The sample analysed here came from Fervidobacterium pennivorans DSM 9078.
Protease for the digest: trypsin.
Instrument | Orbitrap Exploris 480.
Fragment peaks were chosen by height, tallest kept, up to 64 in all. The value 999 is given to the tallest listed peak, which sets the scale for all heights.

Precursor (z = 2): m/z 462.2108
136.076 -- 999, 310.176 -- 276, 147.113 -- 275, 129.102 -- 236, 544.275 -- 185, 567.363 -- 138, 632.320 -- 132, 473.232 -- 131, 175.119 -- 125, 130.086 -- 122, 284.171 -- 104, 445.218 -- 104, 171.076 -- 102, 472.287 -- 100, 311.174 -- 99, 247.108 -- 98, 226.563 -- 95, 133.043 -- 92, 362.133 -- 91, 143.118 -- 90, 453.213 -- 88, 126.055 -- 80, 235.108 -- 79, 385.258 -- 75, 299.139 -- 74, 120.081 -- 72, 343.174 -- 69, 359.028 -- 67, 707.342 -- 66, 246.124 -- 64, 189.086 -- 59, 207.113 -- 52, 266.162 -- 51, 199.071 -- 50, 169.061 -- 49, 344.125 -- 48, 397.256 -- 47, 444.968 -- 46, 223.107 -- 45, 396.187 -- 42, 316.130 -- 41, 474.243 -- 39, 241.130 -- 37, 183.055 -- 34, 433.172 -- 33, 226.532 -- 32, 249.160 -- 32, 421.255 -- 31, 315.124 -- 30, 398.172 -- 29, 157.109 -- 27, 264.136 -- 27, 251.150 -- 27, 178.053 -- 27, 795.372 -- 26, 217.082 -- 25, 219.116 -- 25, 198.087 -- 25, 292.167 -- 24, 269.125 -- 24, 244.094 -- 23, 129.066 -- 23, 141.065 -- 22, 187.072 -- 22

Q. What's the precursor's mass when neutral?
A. 922.407 Da, i.e. (m/z − 1.00728) × 2.

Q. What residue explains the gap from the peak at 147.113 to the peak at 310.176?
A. The two peaks differ by 163.063; this matches tyrosine (Y), residue mass 163.063.

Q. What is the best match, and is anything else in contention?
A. ESYAYYK
Confidence in the match: very high

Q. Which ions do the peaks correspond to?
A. 147.11 y1 +K, 310.18 y2 +Y, 544.28 y4 +AY, 707.34 y5 +Y, 217.08 b2 +ES, 129.10 y1-H2O, 130.09 y1-NH3, 292.17 y2-H2O, 199.07 b2-H2O, 362.13 b3-H2O, 433.17 b4-H2O, 189.09 a2, 207.11 int(YA-CO), 235.11 int(YA), 398.17 int(YAY), 136.08 imm. Y

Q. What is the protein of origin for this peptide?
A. Diguanylate cyclase (GGDEF) domain-containing protein (Ferpe_0784, H9UBK8), residues 591 to 597.

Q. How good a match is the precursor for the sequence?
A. The calculated m/z comes out at 462.2109, for an error of -0.2 ppm.

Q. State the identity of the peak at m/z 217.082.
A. m/z 217.082: b2, the first 2 residues (ES), charge 1+.

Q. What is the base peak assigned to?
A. m/z: 136.076 | Ion: imm. Y | Description: the immonium ion of tyrosine